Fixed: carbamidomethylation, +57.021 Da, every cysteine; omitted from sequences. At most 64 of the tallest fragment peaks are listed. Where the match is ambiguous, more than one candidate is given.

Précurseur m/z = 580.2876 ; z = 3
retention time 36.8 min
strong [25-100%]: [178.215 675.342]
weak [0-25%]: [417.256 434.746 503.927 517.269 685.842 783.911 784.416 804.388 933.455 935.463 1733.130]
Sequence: DGPVRPQNAEEEK(+114.04)R
Certainty: 0.90
Molecular formula: C70H115N25O27
Mass error: +0.9 ppm
Taxon: Homo sapiens
Observed mass: 1737.841 Da
Ion assignments:
- y2, 417.256
- y4, 675.342
- y5, 804.388
- y10(2+), 685.842
- y12(2+), 783.911
- b9, 935.463
- y12(2+) M+1, 784.416

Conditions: This sample is of Homo sapiens origin. Recorded for this sample: strain: HEK293T; material: cells; genotype: mysterin RZ finger mutant (H4509A) overexpression; extract: K-ε-GG ubiquitin remnant peptide enrichment. Digestion protease: trypsin. Instrument: Orbitrap Fusion Lumos, HCD.